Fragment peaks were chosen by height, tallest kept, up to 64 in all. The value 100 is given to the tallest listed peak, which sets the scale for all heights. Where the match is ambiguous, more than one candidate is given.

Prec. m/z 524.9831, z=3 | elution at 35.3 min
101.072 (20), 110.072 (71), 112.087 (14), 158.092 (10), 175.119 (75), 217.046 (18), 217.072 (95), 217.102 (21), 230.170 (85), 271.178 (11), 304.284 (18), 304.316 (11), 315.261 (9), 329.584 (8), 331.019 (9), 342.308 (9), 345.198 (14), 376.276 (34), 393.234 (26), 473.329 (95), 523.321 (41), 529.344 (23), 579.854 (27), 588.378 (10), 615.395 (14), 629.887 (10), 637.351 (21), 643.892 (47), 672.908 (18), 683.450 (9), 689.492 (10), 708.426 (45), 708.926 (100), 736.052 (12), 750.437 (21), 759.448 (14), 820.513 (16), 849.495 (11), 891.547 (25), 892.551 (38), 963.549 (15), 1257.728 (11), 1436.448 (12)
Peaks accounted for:
110.072 → imm H
230.170 → tag ion
376.276 → y1
393.234 → b1
473.329 → y2
637.351 → b3
750.437 → b4
963.549 → b6
Suggested sequence: (tmt)-YPFIVNHPK(tmt)
Confidence: confident
Molecular formula: C71[13C]8H119N15[15N]2O16 | Share of listed intensity explained: 31% | Cleavages seen: 6 of 8 | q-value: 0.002 | Taxon: Rattus norvegicus | Measured neutral mass: 1571.927 Da | Residues the ladder does not order: P2-F3, V5-N6

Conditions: The sample was sourced from Rattus norvegicus. Recorded for this sample: material: adenohypophysis; multiplexed conditions: negative control and GnRH (gonadorelin) treated. Proteins were cut into peptides with trypsin. The instrument was Q Exactive HF, and the fragmentation method was HCD.